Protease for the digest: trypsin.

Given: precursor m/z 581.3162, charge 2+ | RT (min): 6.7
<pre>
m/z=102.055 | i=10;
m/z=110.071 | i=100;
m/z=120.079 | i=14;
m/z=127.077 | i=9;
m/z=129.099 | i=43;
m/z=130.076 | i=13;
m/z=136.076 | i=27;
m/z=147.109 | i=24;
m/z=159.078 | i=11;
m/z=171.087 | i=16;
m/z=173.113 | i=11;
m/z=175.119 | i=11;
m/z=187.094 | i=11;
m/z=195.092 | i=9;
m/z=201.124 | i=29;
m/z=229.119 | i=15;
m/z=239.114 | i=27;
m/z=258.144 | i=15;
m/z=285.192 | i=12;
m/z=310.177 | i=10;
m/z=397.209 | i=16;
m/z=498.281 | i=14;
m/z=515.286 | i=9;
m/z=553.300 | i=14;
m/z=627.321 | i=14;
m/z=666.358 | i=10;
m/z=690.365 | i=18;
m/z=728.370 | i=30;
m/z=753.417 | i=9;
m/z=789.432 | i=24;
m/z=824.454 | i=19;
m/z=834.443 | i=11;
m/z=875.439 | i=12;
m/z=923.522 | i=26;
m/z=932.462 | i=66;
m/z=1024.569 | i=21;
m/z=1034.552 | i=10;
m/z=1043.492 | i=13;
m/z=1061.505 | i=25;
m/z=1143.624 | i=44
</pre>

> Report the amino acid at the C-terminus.
Lysine (K)

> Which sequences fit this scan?
HTVATVGVSYK [confident]

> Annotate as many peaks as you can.
110.071 (Imm-H) | 136.076 (Imm-Y) | 239.114 (b2) | 923.522 (y9) | 1024.569 (y10) | 824.454 (y8) | 397.209 (y3) | 258.144 (TVG internal) | 553.300 (y5) | 834.443 (b9-H2O) | 666.358 (b7) | 310.177 (y2) | 753.417 (y7)